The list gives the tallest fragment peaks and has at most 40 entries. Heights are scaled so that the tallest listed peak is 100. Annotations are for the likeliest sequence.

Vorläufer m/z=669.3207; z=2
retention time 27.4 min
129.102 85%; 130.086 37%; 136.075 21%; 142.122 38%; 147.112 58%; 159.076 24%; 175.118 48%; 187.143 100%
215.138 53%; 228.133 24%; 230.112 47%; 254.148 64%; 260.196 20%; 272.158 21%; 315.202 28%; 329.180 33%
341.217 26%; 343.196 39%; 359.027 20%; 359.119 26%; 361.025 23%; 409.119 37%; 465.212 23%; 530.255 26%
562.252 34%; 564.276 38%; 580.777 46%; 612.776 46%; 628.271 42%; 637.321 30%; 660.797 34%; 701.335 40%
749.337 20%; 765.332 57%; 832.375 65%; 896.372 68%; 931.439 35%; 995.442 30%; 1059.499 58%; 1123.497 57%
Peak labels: y1+ +K (147.112), y4+ +GNM[Oxidation] (465.212), y5+ +Y (628.271), y6+ +H (765.332), y7+ +M (896.372), y8+ +V (995.442), y10+ +GA (1123.497), y10++ (562.252), y11++ +T (612.776), b2+ +LT (215.138), b3+ +G (272.158), b4+ +A (343.196), y1-H2O+ (129.102), y1-NH3+ (130.086), y5-CH4SO+ (564.276), y6-CH4SO+ (701.335), y7-CH4SO+ (832.375), y8-CH4SO+ (931.439), y10-CH4SO+ (1059.499), y10-CH4SO++ (530.255), y11-CH4SO++ (580.777), b3-H2O+ (254.148), a2+ (187.143), a4+ (315.202), precursor-CH4SO++ (637.321), int(TG) (159.076), int(GAV) (228.133), int(TGA) (230.112), int(TGAV) (329.180), Imm-Y (136.075)
Best hit: LTGAVMHYGNM[Oxidation]K
Probability correct: 99%
Mods: oxidation on M11
Molecular formula: C57H92N16O17S2
Monoisotopic mass: 1336.6268 Da
Mass error: +0.1 ppm
Intensity explained: 82%
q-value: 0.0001
Residues the ladder does not order: G9-M11

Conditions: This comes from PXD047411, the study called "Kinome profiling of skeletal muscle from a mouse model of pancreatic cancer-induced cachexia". The sample was taken from Mus musculus. The study examines how pancreatic cancer-induced cachexia changes the active kinome of skeletal muscle. Mice received orthotopic pancreatic cancer cells or a sham surgery. Quadriceps muscle was collected when tumour-bearing mice showed cachexia and was profiled by kinase inhibitor bead enrichment and LC-MS/MS. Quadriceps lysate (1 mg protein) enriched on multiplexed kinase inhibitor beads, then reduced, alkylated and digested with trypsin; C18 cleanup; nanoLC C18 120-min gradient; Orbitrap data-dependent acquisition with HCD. Sample details: strain: C57BL/6J; material: quadriceps muscle; extract: multiplexed kinase inhibitor bead enrichment. Digest: trypsin. Instrument: Q Exactive HF, HCD.